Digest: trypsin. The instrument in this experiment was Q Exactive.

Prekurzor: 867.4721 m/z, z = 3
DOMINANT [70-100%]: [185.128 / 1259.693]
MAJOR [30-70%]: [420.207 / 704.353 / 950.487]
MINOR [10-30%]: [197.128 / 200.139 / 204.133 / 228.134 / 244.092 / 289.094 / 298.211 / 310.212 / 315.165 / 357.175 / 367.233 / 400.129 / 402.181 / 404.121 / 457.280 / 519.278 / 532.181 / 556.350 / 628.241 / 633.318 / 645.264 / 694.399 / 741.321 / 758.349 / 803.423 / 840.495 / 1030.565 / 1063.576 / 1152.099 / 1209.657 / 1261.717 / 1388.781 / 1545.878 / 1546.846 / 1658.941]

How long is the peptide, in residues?
Residues: 24.

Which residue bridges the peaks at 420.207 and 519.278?
The spacing of 99.071 matches valine (V), whose residue mass is 99.068.

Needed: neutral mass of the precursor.
Result 2599.394 Da; calc: (m/z − 1.00728) × 3.

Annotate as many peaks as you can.
- b2, 185.13
- int(PV), 197.13
- int(AK), 200.14
- y2, 204.13
- int(LN), 228.13
- int(NE), 244.09
- int(C[Carbamidomethyl]Q), 289.09
- b3, 298.21
- int(PVL), 310.21
- y3-H2O, 315.17
- int(LNE), 357.18
- int(C[Carbamidomethyl]QL), 402.18
- int(NEC[Carbamidomethyl]), 404.12
- y4, 420.21
- int(PVLF), 457.28
- y5, 519.28
- int(NEC[Carbamidomethyl]Q), 532.18
- int(PVLFV), 556.35
- y6, 633.32
- y13^2, 694.40
- y7, 704.35
- y8, 803.42
- y9, 950.49
- y19^2, 1030.57
- y10, 1063.58
- y21^2, 1152.10
- y12, 1259.69
- y16, 1658.94

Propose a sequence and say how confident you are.
#1 ALLNEC[Carbamidomethyl]QLLSAKPVLFVANVSEGK (firm, 99%)

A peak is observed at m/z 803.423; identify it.
That's y8 at m/z 803.423, in other words the last 8 residues (VANVSEGK), charge 1+.

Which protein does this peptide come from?
Ribosome-binding ATPase YchF (ychF, A0A0K2G823), residues 189 to 212.